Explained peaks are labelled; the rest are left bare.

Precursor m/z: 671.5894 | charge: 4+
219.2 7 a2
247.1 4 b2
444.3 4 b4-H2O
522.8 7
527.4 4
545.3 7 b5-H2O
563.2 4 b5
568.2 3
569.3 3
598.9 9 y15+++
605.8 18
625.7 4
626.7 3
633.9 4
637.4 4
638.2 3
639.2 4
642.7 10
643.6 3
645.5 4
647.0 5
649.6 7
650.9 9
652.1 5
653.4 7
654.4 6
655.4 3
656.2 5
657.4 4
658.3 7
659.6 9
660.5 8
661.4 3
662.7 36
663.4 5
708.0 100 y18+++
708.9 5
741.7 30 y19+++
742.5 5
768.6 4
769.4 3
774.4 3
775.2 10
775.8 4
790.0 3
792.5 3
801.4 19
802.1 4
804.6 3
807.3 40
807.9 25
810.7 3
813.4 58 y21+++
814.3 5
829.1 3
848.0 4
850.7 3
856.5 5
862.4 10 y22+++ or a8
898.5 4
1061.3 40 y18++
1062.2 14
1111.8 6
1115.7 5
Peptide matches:
- VFNTTPDDLDLHVIYDVSH[Carbamidomethyl]NIAK (very low, 15%)
- VFNTTPDDLDLHVIYD[Carbamidomethyl]VSHNIAK (very low, 10%)
- VFNTTPDDLDLH[Carbamidomethyl]VIYDVSHNIAK (very low, 10%)
- something unlisted (moderate, 65%)
The doubt is over which residue is modified.
Measured neutral mass: 2682.328 Da

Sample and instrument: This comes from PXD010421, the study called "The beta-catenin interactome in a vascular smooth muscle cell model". The sample originates from Rattus norvegicus. Experimental condition: strain: A10 (ATCC CRL-1476); material: aortic vascular smooth muscle cells; medium: high glucose DMEM with 10% fetal bovine serum; treatment: rabbit serum control pull-down; extract: immunoprecipitate eluate. Peptides were generated by digestion with trypsin. Spectra were recorded on LTQ Orbitrap Elite using CID fragmentation. The fragment scans are low resolution (about ±0.5 m/z).